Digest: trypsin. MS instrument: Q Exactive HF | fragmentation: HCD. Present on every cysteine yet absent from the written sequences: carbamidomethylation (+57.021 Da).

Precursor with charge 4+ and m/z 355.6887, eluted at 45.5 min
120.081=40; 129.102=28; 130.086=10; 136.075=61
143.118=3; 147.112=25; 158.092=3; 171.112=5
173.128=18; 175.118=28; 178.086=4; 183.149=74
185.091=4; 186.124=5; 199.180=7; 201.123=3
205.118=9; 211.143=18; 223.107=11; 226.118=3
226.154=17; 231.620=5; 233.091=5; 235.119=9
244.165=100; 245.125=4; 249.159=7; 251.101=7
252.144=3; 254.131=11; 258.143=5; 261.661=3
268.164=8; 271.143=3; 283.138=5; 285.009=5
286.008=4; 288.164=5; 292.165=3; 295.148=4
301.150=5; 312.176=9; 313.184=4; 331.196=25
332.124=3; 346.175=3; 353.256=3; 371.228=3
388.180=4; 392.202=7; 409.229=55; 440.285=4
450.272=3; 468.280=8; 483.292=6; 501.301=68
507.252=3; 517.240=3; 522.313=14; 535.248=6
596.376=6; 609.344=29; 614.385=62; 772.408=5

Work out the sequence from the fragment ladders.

Precursor neutral mass is 1418.726 Da (m/z 355.6887, charge state 4+).

y ions: C-terminus first, starting mass water plus a proton (19.018):
y1 175.118: +156.100 = R
y2 312.176: +137.058 = H
y3 409.229: +97.053 = P
y4 522.313: +113.084 = L/I
y5 609.344: +87.031 = S
y6 772.408: +163.064 = Y
What is left from the last y ion to MH+: 647.32 = a gap that this step does not resolve

b series read N-terminus first; origin at a proton (1.007):
b2 186.124: +185.117 = a gap that fits G + K (order open)
b3 301.150: +115.026 = D
b4 388.180: +87.030 = S
b5 535.248: +147.068 = F

The complement of y 772.408 lies 113.08 from b 535.248: L/I

Putting the steps together: {185.117}DSFLYSLPHR. This is not a full sequence. L is written for L/I.

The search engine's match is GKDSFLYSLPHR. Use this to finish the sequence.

The gap of 185.117 is GK, calculated 185.116.
Calculated mass 1418.731 Da; observed 1418.726 Da.

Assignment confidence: firm, 99%
Identified fragments: 120.081 (Imm-F), 136.075 (Imm-Y), 158.092 (y1-NH3+), 175.118 (y1+), 186.124 (b2+), 205.118 (y3++), 258.143 (y6+++), 261.661 (y4++), 283.138 (b3-H2O+), 295.148 (y2-NH3+), 301.150 (b3+), 312.176 (y2+), 388.180 (b4+), 392.202 (y3-NH3+), 409.229 (y3+), 507.252 (a5+), 517.240 (b5-H2O+), 522.313 (y4+), 535.248 (b5+), 609.344 (y5+), 772.408 (y6+)